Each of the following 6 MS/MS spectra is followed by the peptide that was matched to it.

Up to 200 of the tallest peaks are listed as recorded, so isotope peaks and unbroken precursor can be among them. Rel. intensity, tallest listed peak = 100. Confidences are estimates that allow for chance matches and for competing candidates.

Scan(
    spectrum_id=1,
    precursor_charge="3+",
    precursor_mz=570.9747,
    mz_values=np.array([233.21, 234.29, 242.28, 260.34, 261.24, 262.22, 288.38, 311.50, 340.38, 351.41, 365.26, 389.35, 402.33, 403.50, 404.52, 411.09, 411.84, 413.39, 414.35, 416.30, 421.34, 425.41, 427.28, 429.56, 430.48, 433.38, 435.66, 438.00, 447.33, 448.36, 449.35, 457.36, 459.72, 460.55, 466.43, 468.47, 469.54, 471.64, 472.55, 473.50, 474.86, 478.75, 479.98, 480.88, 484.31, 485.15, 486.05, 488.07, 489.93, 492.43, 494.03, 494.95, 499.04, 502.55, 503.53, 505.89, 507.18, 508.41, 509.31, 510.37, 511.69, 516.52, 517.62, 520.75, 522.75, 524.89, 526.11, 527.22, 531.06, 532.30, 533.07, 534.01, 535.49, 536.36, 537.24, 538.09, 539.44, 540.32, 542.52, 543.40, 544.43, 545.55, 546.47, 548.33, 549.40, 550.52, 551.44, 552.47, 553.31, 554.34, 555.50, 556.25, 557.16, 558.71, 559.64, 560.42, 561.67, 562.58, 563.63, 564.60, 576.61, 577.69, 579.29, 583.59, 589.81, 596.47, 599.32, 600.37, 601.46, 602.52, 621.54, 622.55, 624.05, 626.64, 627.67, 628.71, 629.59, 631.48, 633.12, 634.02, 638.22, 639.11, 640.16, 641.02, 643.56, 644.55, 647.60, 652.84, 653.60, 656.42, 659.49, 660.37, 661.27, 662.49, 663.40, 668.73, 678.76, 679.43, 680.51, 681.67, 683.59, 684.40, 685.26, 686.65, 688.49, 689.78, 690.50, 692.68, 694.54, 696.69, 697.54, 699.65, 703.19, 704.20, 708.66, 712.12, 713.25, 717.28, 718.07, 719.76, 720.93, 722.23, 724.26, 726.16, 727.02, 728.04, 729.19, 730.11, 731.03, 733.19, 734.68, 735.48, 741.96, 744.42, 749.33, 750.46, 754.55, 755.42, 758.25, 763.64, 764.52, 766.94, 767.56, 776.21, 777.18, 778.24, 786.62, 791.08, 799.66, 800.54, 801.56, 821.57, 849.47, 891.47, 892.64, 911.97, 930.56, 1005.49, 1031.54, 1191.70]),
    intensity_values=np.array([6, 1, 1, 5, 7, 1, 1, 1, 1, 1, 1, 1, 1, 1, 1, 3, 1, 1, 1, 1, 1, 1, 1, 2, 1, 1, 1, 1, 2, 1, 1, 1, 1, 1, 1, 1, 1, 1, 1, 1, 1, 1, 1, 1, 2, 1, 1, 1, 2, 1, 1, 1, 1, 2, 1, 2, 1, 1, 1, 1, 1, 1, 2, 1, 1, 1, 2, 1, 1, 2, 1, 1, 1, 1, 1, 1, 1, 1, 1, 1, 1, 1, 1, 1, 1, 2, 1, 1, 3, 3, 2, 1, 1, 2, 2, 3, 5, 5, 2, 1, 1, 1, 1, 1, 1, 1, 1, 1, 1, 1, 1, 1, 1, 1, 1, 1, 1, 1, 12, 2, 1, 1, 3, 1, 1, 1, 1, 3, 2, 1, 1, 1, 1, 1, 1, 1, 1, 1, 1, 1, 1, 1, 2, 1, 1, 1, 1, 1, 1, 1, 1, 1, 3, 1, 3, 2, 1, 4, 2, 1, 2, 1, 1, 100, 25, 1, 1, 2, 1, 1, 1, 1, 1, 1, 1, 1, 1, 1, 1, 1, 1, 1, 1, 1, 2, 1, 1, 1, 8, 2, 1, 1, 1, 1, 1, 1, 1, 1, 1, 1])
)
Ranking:
* IFWLTDDLKFGDLK - high, 99%
PTMs: none
Observed mass: 1709.902 Da
Interpreted peaks:
y2	260.34
y7^2	411.09
y11^2	633.12
y12^2	726.16
y13^2	799.66
b2	261.24
b3	447.33
b4	560.42
a2	233.21
b3+i	448.36

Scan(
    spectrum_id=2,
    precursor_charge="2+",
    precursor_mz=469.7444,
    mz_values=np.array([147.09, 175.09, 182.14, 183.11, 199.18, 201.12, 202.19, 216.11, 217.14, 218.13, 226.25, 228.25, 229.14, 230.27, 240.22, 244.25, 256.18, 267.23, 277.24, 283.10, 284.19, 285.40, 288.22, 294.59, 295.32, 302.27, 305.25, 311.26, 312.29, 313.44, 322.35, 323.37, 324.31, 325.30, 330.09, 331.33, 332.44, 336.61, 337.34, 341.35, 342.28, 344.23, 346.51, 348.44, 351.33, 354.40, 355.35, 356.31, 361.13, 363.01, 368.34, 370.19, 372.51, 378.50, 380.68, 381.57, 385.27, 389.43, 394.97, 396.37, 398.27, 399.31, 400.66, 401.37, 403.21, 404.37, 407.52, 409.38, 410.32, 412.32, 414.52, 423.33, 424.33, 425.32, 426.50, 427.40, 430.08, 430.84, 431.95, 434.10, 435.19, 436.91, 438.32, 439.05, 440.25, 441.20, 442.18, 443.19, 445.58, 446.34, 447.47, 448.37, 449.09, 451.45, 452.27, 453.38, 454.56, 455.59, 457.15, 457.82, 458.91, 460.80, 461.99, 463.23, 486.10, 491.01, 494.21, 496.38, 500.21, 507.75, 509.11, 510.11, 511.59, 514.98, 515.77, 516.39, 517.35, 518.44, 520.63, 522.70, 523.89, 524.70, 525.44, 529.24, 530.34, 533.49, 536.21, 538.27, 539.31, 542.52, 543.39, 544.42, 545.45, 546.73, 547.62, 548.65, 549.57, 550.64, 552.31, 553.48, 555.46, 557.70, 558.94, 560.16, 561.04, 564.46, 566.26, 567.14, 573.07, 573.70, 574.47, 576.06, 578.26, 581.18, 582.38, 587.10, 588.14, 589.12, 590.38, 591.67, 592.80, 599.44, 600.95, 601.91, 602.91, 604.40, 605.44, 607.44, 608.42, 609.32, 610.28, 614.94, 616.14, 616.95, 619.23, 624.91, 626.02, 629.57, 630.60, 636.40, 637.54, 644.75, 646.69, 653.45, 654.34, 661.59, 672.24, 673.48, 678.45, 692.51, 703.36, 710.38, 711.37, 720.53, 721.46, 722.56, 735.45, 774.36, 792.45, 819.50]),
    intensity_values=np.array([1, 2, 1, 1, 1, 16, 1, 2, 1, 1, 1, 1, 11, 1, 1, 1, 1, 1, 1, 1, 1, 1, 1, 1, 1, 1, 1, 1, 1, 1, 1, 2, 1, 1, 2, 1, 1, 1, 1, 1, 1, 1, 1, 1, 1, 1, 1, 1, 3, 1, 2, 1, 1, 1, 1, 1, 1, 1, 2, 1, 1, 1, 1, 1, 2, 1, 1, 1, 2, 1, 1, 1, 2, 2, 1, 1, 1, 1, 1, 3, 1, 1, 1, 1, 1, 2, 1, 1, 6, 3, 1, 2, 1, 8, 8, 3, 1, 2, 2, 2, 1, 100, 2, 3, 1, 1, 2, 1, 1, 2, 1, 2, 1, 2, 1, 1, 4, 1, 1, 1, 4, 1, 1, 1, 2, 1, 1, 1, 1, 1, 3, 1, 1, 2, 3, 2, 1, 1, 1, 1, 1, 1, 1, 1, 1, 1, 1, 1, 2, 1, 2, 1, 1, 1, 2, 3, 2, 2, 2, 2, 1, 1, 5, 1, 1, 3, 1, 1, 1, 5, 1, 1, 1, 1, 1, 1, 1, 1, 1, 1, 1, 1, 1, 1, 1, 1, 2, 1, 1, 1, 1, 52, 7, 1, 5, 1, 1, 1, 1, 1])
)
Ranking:
* DLTDYLAK - high, 98%
PTMs: none
From protein: Actin (CGI_10007296, K1Q5R4)
Residues: 121-128
Observed mass: 937.474 Da
Interpreted peaks:
y5	609.32
y6	710.38
b2	229.14
b3	330.09
b6	721.46
a2 or y2-NH3	201.12
precursor-H2O^2	460.80
y5+i	610.28
y6+i	711.37
b6+i	722.56

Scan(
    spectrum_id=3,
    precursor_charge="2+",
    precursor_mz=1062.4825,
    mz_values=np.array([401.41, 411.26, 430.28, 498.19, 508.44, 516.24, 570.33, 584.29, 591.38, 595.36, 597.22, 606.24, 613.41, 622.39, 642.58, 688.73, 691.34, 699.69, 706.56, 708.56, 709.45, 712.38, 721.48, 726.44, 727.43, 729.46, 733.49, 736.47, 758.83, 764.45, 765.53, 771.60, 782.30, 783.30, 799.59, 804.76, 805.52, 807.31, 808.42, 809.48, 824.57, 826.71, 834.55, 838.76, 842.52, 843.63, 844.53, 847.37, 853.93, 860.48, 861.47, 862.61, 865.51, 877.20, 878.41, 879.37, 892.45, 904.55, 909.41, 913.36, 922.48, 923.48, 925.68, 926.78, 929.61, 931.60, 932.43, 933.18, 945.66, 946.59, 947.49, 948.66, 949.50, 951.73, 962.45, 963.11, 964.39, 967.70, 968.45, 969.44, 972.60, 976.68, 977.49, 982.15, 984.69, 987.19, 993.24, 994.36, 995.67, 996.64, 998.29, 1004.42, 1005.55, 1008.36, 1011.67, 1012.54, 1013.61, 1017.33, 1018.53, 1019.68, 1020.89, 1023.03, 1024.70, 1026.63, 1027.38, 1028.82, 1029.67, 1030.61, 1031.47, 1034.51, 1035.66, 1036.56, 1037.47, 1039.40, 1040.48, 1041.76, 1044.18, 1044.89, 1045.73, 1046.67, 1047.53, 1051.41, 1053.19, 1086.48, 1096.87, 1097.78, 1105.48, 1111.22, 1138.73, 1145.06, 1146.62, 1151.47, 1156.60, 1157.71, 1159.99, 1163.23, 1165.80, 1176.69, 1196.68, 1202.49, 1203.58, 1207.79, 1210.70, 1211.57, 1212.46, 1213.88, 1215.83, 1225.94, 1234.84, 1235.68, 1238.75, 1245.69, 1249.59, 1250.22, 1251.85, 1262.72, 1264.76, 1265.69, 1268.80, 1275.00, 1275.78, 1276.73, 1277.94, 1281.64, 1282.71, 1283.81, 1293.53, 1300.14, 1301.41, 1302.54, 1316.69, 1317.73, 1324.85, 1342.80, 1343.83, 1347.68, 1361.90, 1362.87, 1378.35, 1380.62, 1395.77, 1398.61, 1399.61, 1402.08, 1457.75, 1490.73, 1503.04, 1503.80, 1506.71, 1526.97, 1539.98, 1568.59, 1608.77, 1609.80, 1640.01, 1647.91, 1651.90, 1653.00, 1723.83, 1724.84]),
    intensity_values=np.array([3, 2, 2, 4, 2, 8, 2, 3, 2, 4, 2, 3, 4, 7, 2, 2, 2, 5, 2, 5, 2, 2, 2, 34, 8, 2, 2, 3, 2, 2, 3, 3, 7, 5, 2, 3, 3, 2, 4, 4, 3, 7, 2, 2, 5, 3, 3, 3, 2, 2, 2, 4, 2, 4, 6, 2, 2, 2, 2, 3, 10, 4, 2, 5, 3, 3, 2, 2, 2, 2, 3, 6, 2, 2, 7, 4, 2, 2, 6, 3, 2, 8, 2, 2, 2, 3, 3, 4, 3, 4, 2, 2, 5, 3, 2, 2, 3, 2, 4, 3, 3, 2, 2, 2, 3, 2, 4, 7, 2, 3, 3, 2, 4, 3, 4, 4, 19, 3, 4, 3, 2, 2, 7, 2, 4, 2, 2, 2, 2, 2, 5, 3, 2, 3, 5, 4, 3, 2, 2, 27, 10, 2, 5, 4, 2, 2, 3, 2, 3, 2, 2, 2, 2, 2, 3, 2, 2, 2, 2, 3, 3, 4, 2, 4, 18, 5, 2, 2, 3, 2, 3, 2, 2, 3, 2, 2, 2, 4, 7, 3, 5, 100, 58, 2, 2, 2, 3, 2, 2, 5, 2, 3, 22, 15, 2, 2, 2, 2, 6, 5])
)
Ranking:
* SLAEDPIPVFSWC[+57.0215]GSDDTK - high, 99%
PTMs: carbamidomethylation on C13
From protein: Glycosyl transferase CAP10 domain-containing protein (A0A8W8JUZ7)
Residues: 255-273
Observed mass: 2122.950 Da
Interpreted peaks:
y6	622.39
y7	782.30
y8	968.45
y10	1202.49
y12	1398.61
y14	1608.77
y15	1723.83
b5	516.24
b7	726.44
b9	922.48
b11	1156.60
y9-H2O	1037.47
y12-H2O	1380.62
b5-H2O	498.19
b6-H2O	595.36
b9-H2O	904.55
b7+i	727.43
b9+i	923.48
y8+i	969.44
y10+i	1203.58
y12+i	1399.61
y14+i	1609.80
y15+i	1724.84

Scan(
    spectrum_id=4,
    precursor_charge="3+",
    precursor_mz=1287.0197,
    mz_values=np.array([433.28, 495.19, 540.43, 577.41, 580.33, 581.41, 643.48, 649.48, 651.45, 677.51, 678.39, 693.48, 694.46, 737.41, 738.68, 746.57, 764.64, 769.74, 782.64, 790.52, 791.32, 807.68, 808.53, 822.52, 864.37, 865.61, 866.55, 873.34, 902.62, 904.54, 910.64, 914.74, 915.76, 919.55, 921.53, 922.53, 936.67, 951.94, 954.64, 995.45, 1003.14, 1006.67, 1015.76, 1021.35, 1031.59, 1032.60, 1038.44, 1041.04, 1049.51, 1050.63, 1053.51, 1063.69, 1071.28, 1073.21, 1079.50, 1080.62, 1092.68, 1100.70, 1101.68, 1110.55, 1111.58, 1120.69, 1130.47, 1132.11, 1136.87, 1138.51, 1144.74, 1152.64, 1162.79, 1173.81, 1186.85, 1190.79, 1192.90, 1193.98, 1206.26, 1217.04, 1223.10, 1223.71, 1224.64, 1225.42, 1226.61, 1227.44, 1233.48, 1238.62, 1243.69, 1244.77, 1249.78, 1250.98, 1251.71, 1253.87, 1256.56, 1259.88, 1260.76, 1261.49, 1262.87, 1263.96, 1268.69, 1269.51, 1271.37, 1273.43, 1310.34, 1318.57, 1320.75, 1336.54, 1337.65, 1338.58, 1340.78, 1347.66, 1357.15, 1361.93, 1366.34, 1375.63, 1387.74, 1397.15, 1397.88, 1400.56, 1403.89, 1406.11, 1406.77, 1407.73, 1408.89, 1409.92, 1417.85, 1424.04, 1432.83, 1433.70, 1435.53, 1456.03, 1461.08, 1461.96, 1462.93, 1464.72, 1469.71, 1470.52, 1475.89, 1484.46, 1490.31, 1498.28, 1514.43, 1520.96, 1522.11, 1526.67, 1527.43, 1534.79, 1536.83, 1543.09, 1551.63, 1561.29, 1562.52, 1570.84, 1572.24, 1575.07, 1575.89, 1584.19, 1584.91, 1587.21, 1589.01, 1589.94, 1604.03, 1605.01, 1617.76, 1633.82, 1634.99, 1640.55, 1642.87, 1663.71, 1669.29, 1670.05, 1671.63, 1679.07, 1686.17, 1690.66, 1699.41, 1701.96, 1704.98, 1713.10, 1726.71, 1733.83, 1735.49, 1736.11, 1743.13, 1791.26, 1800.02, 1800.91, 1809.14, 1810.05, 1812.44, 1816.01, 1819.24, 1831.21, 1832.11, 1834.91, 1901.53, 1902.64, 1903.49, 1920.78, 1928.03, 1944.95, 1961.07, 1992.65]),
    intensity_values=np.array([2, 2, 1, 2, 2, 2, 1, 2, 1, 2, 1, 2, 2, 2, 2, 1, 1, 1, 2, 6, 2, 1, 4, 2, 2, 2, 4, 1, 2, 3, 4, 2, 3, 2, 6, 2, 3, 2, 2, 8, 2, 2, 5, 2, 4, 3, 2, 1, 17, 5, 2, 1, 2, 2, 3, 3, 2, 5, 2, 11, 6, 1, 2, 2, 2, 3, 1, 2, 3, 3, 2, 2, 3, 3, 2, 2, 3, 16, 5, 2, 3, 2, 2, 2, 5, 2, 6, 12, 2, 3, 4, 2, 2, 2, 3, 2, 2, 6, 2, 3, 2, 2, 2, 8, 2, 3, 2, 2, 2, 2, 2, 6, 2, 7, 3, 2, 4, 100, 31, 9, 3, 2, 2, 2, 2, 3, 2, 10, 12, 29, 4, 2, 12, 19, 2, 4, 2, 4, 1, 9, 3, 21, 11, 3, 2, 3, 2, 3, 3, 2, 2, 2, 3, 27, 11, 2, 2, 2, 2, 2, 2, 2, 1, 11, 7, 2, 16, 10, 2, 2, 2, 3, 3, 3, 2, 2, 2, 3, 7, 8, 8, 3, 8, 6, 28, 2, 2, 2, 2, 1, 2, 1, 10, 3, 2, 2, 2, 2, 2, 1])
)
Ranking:
* FIDFGLDLQPTIDLLEKPLGILALLDEEC[+57.0215]WFPK - high, 99%
PTMs: carbamidomethylation on C29
From protein: Myosin heavy chain, non-muscle (CGI_10008717, K1QXX7)
Residues: 280-312
Observed mass: 3858.037 Da
Interpreted peaks:
y6	866.55
y7	995.45
y8	1110.55
y9	1223.71
y10	1336.54
y12	1520.96
y13	1633.82
y20^2	1192.90
y24^2	1406.11
y25^2	1469.71
y26^2	1526.67
y27^2	1584.19
y28^2	1640.55
y29^2	1669.29
b5	580.33
b7	808.53
b8	921.53
b9	1049.51
b13	1475.89
b14	1589.01
b15	1701.96
y25-H2O^2	1461.08
b9-H2O	1031.59
b8+i	922.53
b9+i	1050.63
y8+i	1111.58
y9+i	1224.64
y10+i	1337.65
y12+i	1522.11
b14+i	1589.94
y13+i	1634.99

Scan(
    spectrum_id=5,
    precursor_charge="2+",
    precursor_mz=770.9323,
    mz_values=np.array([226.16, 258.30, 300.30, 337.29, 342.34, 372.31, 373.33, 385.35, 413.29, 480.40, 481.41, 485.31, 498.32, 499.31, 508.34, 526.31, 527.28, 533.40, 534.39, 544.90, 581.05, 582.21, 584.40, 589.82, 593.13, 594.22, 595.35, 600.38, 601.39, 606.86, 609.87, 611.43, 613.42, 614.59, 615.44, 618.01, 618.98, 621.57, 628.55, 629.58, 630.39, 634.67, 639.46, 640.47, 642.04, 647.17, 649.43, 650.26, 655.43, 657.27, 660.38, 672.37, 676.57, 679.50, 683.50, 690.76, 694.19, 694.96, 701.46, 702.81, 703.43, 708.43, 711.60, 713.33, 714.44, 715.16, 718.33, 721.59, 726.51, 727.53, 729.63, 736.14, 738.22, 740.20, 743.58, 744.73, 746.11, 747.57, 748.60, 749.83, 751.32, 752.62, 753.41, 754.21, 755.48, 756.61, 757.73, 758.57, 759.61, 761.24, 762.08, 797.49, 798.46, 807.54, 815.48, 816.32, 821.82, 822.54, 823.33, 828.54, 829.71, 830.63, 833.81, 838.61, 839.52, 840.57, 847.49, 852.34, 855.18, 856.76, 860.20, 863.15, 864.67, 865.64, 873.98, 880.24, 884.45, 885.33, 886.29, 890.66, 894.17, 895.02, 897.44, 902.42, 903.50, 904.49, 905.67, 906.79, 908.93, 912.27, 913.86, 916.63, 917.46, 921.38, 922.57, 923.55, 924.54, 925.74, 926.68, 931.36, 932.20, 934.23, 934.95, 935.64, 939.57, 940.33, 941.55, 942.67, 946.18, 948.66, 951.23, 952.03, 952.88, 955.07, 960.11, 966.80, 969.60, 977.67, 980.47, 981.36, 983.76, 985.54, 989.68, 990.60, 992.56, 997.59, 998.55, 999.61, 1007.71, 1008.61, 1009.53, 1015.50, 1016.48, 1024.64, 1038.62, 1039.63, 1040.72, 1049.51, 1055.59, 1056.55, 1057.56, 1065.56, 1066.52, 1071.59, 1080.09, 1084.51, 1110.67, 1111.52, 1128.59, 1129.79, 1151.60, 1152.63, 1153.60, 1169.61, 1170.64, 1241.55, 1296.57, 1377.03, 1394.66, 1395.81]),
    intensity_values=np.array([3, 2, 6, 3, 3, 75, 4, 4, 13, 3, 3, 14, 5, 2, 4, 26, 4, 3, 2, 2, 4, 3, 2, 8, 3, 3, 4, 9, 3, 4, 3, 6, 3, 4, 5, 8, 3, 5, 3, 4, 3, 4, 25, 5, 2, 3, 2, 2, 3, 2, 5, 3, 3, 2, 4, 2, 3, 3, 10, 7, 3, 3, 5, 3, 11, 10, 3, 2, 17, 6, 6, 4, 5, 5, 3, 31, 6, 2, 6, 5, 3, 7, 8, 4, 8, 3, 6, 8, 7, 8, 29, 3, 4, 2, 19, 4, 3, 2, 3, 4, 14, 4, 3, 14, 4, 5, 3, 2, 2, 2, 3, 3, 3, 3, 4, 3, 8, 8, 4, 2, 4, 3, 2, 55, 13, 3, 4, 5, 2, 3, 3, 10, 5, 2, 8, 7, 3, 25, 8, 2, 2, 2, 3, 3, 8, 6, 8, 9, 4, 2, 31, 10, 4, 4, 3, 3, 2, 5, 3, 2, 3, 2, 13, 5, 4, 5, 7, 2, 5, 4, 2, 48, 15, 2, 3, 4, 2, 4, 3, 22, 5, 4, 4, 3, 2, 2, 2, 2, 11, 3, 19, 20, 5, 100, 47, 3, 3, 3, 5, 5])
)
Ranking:
* ALDLIISNTDLPQK - high, 99%
PTMs: none
Observed mass: 1539.850 Da
Interpreted peaks:
y3	372.31
y4	485.31
y5	600.38
y6	701.46
y7	815.48
y8	902.42
y9	1015.50
y10	1128.59
b4	413.29
b5	526.31
b6	639.46
b7	726.51
b8	840.57
b9	941.55
b10	1056.55
b11	1169.61
b13	1394.66
y8-H2O	884.45
y8-NH3	885.33
b7-H2O	708.43
b11-H2O	1151.60
b11-NH3	1152.63
a5	498.32
a6	611.43
precursor-H2O^2	762.08
y3+i	373.33
b5+i	527.28
y5+i	601.39
b6+i	640.47
b7+i	727.53
y7+i	816.32
y8-NH3+i	886.29
y8+i	903.50
y9+i	1016.48
b10+i	1057.56
y10+i	1129.79
b11-NH3+i	1153.60
b11+i	1170.64
b13+i	1395.81

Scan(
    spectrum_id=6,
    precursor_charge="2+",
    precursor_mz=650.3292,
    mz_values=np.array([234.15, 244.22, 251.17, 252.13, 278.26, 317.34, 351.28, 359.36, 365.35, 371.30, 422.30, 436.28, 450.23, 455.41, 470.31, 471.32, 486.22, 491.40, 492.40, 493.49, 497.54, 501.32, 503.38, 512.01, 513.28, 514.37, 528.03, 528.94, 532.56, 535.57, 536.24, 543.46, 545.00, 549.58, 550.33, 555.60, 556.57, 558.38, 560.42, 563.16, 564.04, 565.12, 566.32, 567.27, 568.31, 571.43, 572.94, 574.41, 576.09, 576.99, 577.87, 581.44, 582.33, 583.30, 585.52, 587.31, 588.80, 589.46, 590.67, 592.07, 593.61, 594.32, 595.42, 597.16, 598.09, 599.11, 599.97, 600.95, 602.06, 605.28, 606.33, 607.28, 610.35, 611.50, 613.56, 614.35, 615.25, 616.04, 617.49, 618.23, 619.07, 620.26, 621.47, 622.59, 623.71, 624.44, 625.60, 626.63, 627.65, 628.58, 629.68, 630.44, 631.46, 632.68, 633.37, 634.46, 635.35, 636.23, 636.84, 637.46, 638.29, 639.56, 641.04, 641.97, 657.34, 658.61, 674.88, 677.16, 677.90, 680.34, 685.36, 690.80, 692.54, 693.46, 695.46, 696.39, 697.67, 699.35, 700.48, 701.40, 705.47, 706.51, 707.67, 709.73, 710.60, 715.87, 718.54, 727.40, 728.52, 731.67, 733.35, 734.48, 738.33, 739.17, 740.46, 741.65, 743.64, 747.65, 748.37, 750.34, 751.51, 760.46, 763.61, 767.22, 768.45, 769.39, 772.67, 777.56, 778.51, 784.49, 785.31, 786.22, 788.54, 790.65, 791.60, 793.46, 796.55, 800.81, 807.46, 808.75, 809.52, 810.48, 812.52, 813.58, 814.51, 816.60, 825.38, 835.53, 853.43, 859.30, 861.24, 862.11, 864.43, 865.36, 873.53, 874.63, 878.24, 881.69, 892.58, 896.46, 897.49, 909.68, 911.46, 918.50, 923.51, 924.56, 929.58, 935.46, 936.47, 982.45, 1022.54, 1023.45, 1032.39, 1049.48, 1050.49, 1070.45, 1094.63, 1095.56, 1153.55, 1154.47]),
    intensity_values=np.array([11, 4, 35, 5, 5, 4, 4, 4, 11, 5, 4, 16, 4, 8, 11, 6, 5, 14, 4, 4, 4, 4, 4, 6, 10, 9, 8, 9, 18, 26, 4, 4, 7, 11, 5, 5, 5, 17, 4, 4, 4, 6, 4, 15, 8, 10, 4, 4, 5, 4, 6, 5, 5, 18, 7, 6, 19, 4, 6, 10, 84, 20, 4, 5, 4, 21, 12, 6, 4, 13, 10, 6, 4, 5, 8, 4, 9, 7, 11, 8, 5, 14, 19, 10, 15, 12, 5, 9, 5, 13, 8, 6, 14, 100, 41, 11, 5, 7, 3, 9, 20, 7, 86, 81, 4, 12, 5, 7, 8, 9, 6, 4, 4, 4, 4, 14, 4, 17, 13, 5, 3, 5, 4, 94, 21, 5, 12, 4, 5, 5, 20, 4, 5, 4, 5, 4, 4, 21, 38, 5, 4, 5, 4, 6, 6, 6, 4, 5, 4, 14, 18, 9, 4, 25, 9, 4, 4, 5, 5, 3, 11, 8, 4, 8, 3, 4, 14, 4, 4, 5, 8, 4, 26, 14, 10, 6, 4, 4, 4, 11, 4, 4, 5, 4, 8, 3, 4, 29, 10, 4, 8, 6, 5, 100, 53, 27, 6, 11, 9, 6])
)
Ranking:
* LHNAMLENVMK - high, 99%
PTMs: none
Observed mass: 1298.644 Da
Interpreted peaks:
y4	491.40
y5	620.26
y6	733.35
y7	864.43
y8	935.46
y9	1049.48
y10^2	593.61
b2	251.17
b4	436.28
b5	567.27
b6	680.34
b8	923.51
b9	1022.54
b10	1153.55
precursor-H2O^2	641.04
y4+i	492.40
y6+i	734.48
y7+i	865.36
b8+i	924.56
y8+i	936.47
b9+i	1023.45
y9+i	1050.49
b10+i	1154.47

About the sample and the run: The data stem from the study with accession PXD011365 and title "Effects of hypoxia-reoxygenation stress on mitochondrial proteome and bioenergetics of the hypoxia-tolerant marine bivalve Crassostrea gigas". Source organism: Magallana gigas. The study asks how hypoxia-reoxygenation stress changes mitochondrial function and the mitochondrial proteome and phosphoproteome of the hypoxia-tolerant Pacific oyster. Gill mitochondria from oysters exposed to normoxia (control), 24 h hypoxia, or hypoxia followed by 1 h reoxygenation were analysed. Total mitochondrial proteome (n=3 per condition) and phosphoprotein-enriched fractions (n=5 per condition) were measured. Proteolysis was carried out with trypsin. Fragment m/z values are accurate only to about 0.5.